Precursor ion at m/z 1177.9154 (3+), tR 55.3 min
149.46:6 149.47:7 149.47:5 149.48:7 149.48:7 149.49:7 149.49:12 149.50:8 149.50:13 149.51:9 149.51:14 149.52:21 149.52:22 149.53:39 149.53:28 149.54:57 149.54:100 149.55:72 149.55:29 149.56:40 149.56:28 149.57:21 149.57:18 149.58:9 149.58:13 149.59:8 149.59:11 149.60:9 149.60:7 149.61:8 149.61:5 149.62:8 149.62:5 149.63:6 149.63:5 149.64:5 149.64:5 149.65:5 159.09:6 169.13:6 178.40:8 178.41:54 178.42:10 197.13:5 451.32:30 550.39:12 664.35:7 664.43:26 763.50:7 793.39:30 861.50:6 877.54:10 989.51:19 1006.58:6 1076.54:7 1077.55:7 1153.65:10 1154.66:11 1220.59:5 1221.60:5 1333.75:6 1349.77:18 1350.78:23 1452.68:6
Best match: [TMTpro]-TEEEPVSGSSGSWDQSSQPVFENVNVK[TMTpro]
Posterior probability: 0.99
Close rivals: none close
Modified residues: a TMTpro tag on the N-terminus and a TMTpro tag on K27 | Elemental formula: C140[13C]14H237N35[15N]4O55 | Mass error: -1.5 ppm | Explained intensity: 23% | Cleavages seen: 13 of 26 | Protein: BRCA1-A complex subunit RAP80 (UIMC1, Q96RL1) | Position in protein: 189-215 | Precursor neutral mass: 3530.724 Da | Residues whose order the peaks leave open: T1-E3, P5-V6, G8-S9, S10-Q18, P19-V20
Peak labels:
* 451.32 = y1
* 550.39 = y2
* 664.43 = y3
* 763.50 = y4
* 877.54 = y5
* 1006.58 = y6
* 1153.65 = y7
* 1349.77 = y9
* 664.35 = b3
* 793.39 = b4
* 989.51 = b6
* 1076.54 = b7
* 1220.59 = b9
* 159.09 = immonium W
* 1077.55 = b7 iso1
* 1154.66 = y7 iso1
* 1221.60 = b9 iso1
* 1350.78 = y9 iso1

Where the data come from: The biological source of the sample is Homo sapiens. Recorded for this sample: strain: HCT116; material: cell lysate; extract: soluble fraction after 48-58 °C heat gradient; multiplexed treatments: water control, O-acetyl-ADP-ribose, ADP-ribose, nicotinamide, NAD, AMP (1 mM each). Protein digestion was performed with trypsin. MS2 spectra: HCD, acquired on Orbitrap Fusion Lumos.